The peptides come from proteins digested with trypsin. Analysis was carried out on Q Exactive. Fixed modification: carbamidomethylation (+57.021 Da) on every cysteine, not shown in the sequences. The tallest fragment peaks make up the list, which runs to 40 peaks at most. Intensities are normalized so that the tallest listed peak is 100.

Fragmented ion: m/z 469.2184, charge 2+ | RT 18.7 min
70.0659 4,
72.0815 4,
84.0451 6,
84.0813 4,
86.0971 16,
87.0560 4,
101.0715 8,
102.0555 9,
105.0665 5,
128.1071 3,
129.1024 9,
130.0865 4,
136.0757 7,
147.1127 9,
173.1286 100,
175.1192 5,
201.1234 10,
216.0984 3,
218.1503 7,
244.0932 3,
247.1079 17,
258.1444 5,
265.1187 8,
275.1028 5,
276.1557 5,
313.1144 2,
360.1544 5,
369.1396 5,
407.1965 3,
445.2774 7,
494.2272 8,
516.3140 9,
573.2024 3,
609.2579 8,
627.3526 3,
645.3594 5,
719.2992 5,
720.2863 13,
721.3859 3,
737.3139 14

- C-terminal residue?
  K, that is, lysine.

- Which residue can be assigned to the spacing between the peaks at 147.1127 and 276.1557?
  Measured gap 129.0430 versus residue mass 129.0426: a match to glutamate (E).

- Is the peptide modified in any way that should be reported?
  No modification to report.

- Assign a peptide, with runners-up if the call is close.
  SIQDSMEK
How sure: 99%
Other contenders: nothing close

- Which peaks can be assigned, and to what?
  {"173.1286": "a_2", "86.0971": "imm. L/I", "737.3139": "y_6", "720.2863": "y_6-17", "201.1234": "b_2", "129.1024": "y_1-18", "102.0555": "imm. E", "147.1127": "y_1", "101.0715": "imm. Q", "609.2579": "y_5", "494.2272": "y_4", "84.0451": "imm. E-18", "719.2992": "y_6-18", "276.1557": "y_2", "258.1444": "y_2-18", "360.1544": "y_6-18^2", "130.0865": "y_1-17", "84.0813": "imm. K-17", "216.0984": "internal QD-28", "407.1965": "y_3", "244.0932": "internal QD"}

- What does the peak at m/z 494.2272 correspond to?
  What appears at m/z 494.2272 is y_4, namely the last 4 residues (SMEK), charge 1+.